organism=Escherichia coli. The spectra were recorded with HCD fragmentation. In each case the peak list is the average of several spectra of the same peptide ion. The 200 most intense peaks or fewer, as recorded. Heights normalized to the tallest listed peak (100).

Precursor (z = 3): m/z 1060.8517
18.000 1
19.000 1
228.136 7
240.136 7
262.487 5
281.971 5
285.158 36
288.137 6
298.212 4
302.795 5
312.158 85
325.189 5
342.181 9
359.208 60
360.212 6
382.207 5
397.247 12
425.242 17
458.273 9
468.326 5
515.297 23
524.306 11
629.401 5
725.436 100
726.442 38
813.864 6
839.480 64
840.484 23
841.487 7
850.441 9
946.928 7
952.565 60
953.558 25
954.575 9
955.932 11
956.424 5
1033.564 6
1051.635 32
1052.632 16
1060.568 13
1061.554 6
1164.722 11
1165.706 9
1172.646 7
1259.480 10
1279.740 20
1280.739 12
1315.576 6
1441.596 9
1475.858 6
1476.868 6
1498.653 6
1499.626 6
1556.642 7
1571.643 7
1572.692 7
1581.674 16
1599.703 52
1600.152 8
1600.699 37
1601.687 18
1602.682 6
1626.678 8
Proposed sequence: [+100.0160]-INPIEDM[+15.9949]PYDENGTPVDIVLNPLGVPSR - 90%
Modified residues: succinylation on the N-terminus and oxidation on M7; Chemical formula: C139H218N34O49S; Calculated monoisotopic mass: 3179.5333 Da; Source protein: DNA-directed RNA polymerase subunit beta (rpoB, P0A8V2); Location: 1079-1106; Taxon: Escherichia coli; Residues the ladder does not order: I1-T14, P15-V16, P22-L23, P26-R28
Peak identities: 359.21 is y3, 458.27 is y4, 515.30 is y5, 725.44 is y7, 839.48 is y8, 952.57 is y9, 1051.64 is y10, 1164.72 is y11, 1279.74 is y12, 1475.86 is y14, 342.18 is y3-NH3, 228.14 is int. LN, 312.16 is int. PVD, 325.19 is int. NPI, 382.21 is int. NPLG, 425.24 is int. PVDI, 524.31 is int. PVDIV, 360.21 is y3 13C, 726.44 is y7 13C, 840.48 is y8 13C, 841.49 is y8 13C2, 953.56 is y9 13C, 954.58 is y9 13C2, 1052.63 is y10 13C, 1165.71 is y11 13C, 1280.74 is y12 13C, 1476.87 is y14 13C